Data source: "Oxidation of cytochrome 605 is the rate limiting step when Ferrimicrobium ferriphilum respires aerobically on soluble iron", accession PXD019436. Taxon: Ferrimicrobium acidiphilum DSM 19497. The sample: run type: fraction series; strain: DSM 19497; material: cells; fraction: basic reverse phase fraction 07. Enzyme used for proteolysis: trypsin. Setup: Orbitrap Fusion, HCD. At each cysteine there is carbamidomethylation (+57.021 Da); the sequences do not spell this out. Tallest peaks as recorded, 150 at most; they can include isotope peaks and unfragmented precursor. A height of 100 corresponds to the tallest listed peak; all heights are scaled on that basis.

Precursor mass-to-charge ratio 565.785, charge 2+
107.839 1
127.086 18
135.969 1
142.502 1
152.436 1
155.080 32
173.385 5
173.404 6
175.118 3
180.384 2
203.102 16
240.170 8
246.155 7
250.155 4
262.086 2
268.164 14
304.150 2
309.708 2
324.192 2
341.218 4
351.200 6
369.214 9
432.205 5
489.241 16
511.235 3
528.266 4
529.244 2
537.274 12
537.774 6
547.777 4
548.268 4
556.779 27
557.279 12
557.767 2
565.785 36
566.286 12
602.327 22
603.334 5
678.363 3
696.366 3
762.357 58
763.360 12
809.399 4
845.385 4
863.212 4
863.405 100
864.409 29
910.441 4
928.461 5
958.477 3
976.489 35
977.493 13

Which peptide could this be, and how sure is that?
GPLTCLNEAR
Posterior probability: 99%

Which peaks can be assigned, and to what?
| m/z | ion |
|---|---|
| 175.118 | y1 |
| 246.155 | y2 |
| 489.241 | y4 |
| 602.327 | y5 |
| 762.357 | y6 |
| 863.405 | y7 |
| 432.205 | y7²⁺ |
| 976.489 | y8 |
| 537.274 | y9²⁺ |
| 155.080 | b2 |
| 268.164 | b3 |
| 369.214 | b4 |
| 529.244 | b5 |
| 845.385 | y7-H2O |
| 958.477 | y8-H2O |
| 528.266 | y9-H2O²⁺ |
| 250.155 | b3-H2O |
| 351.200 | b4-H2O |
| 511.235 | b5-H2O |
| 127.086 | a2 |
| 240.170 | a3 |
| 341.218 | a4 |
| 556.779 | precursor-H2O²⁺ |
| 565.785 | precursor²⁺ |
| 262.086 | TC internal |
| 537.774 | y9²⁺+i |
| 557.279 | precursor-H2O²⁺+i |
| 566.286 | precursor²⁺+i |
| 603.334 | y5+i |
| 763.360 | y6+i |
| 864.409 | y7+i |
| 977.493 | y8+i |

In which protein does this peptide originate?
Acyl-CoA dehydrogenase (mmgC4, A0A0D8FS98), residues 241 to 250.

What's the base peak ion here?
The ion y7 gives the peak at m/z 863.405; it corresponds to the last 7 residues (TCLNEAR), charge 1+.

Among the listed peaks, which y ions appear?
y1, y2, y4, y5, y6, y7, y8 and y9.

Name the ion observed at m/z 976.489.
m/z 976.489 is identified as y8, representing the last 8 residues (LTCLNEAR), charge 1+.